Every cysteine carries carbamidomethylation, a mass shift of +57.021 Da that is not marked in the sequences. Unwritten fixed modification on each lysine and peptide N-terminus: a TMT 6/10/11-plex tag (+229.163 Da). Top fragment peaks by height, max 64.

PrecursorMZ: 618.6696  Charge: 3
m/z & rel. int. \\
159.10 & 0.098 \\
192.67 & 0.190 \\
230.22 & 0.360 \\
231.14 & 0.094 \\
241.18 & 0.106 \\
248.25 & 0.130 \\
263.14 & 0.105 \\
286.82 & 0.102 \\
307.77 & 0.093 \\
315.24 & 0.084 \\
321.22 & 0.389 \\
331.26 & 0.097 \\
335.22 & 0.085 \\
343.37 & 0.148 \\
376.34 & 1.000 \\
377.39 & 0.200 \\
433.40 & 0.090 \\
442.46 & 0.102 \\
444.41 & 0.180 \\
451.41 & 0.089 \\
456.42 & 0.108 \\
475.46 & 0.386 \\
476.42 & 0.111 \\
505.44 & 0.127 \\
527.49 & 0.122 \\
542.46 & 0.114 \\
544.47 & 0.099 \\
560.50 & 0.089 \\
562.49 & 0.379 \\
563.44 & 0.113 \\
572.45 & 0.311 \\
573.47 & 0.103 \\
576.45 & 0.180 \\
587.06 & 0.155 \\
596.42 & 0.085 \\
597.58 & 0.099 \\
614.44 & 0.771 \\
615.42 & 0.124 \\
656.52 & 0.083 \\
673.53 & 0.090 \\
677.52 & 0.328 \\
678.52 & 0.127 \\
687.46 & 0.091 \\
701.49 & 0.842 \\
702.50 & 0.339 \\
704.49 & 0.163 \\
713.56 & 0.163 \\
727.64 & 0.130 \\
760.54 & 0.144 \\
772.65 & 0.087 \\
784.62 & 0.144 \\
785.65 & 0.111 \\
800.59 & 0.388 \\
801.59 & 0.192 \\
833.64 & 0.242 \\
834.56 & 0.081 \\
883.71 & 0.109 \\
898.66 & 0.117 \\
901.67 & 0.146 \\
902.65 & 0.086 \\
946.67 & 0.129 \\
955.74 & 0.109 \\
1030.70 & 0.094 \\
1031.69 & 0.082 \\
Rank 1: TLQEVTEM[Oxidation]DSVK
P(correct): 0.99
Calculated mass: 1852.9858 Da | Precursor mass error: +0.6 ppm | Intensity explained: 49% | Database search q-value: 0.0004 | Observed mass: 1852.987 Da
Peak labels:
* 331.26 = b1
* 376.34 = y1
* 377.39 = y1+i
* 442.46 = b6-H2O^2
* 444.41 = b2
* 451.41 = b6^2
* 475.46 = y2
* 476.42 = y2+i
* 544.47 = a3 or y3-H2O
* 562.49 = y3
* 563.44 = y3+i
* 572.45 = b3
* 573.47 = b3+i
* 673.53 = a4
* 677.52 = y4
* 678.52 = y4+i
* 701.49 = b4
* 702.50 = b4+i
* 800.59 = b5
* 801.59 = b5+i
* 901.67 = b6
* 902.65 = b6+i
* 1030.70 = b7

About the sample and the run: The sample material stems from Homo sapiens. enzyme=trypsin. MS/MS on Orbitrap Fusion, fragmentation by HCD. Expect fragment mass errors of up to 0.5 m/z.